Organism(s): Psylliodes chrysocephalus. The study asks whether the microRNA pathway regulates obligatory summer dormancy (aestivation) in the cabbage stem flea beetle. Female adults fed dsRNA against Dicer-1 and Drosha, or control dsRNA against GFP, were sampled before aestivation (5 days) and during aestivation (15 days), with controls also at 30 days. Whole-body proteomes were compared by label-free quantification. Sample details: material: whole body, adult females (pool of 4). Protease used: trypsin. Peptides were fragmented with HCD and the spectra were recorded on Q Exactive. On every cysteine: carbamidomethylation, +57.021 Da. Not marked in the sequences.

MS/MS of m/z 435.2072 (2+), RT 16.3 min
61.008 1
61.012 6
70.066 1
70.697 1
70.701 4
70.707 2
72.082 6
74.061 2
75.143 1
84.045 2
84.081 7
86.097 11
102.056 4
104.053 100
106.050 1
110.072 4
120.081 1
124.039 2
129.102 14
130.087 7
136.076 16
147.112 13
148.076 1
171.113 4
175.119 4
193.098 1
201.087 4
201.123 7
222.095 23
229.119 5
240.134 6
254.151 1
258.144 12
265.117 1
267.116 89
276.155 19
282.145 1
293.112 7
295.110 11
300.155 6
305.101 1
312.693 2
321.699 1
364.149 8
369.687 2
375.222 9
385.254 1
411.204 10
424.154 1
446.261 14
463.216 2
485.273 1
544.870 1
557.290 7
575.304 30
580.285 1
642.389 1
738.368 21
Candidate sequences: {"MYEAVEK": "secure"}
Modifications: none
Elemental formula: C38H60N8O13S
Error: -0.2 ppm
Explained intensity: 82%
Protein's organism: Psylliodes chrysocephalus
Order taken from the database: none
Peaks accounted for: 72.08 -> immonium V; 84.05 -> immonium E-H2O; 84.08 -> immonium K-NH3; 102.06 -> immonium E; 104.05 -> immonium M; 129.10 -> y1-H2O+; 130.09 -> y1-NH3+; 136.08 -> immonium Y; 147.11 -> y1+; 171.11 -> int. AV; 201.09 -> int. EA; 201.12 -> int. VE-CO; 229.12 -> int. VE; 258.14 -> y2-H2O+; 265.12 -> int. YE-CO; 267.12 -> a2+; 276.16 -> y2+; 282.15 -> int. EAV-H2O; 293.11 -> int. YE; 295.11 -> b2+; 300.16 -> int. EAV; 364.15 -> int. YEA; 369.69 -> y6++; 375.22 -> y3+; 424.15 -> b3+; 446.26 -> y4+; 463.22 -> int. YEAV; 557.29 -> y5-H2O+; 575.30 -> y5+; 738.37 -> y6+